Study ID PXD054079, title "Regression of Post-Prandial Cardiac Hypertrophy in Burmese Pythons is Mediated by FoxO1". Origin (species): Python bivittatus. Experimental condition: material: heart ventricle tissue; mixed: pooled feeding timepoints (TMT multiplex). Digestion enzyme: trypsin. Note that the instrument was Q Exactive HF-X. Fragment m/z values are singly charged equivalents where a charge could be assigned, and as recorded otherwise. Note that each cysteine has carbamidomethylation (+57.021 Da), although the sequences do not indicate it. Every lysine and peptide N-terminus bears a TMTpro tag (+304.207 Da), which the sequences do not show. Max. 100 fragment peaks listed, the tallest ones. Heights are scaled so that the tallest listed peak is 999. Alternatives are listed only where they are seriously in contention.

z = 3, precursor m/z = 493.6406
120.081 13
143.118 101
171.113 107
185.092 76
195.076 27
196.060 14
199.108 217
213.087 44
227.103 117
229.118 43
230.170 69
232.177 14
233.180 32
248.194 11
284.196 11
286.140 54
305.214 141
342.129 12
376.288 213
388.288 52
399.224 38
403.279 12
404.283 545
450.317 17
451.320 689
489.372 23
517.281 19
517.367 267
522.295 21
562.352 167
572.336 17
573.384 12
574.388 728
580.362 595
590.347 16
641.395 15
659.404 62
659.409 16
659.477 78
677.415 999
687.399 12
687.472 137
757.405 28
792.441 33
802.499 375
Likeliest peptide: VLGLDPEK (very high)
Mods: only the fixed ones
Molecular formula: C55[13C]14H117N11[15N]4O19
Calculated monoisotopic mass: 1477.9001 Da
Intensity explained: 93%
Bond coverage: 7 of 7
Protein: 3-ketoacyl-CoA thiolase, mitochondrial (ACAA2, A0A9F2QY39)
Protein's organism: Python bivittatus
Measured neutral mass: 1477.900 Da
Order not fixed by the main ion series: none
Fragment matches: y1 = 451.320, y2 = 580.362, y3 = 677.415, y4 = 792.441, b1 = 404.283, b2 = 517.367, b3 = 574.388, b4 = 687.472, b5 = 802.499, y2-H2O = 562.352, y3-H2O = 659.404, a1 = 376.288, a2 = 489.372, a4 = 659.477, internal LG-CO = 143.118, internal LG = 171.113, internal DP-CO = 185.092, internal PE-CO = 199.108, internal DP = 213.087, internal PE = 227.103, internal LD = 229.118, internal LGL = 284.196, internal GLD = 286.140, internal DPE = 342.129, internal LGLD = 399.224, intact tag = 305.214